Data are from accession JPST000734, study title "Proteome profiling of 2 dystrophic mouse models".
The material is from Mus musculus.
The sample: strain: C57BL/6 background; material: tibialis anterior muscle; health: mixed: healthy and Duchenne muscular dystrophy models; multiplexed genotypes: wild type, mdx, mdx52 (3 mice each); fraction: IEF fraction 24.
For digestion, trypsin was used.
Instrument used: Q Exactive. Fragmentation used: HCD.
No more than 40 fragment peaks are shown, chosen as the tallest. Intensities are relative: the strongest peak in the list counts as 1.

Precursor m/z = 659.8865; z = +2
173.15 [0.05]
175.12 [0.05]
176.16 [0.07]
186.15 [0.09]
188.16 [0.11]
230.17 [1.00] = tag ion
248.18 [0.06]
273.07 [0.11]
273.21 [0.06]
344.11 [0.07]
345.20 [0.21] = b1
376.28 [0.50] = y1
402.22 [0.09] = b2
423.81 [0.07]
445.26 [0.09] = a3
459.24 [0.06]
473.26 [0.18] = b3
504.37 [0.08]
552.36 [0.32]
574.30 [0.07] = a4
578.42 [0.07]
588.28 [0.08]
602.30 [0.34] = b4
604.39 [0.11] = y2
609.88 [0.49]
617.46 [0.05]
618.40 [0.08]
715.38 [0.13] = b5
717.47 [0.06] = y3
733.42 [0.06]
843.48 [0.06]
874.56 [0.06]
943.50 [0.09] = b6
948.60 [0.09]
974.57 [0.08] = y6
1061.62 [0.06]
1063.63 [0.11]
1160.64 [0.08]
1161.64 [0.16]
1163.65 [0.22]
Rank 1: (tmt)-DGAEIK(succ)K(tmt) 90%
Precursor error: +2.9 ppm
Explained intensity: 51%
Backbone bonds with an ion: 6 of 6
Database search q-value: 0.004
Protein: Titin (Ttn, A2ASS6)
Taxon: Mus musculus
Precursor neutral mass: 1317.758 Da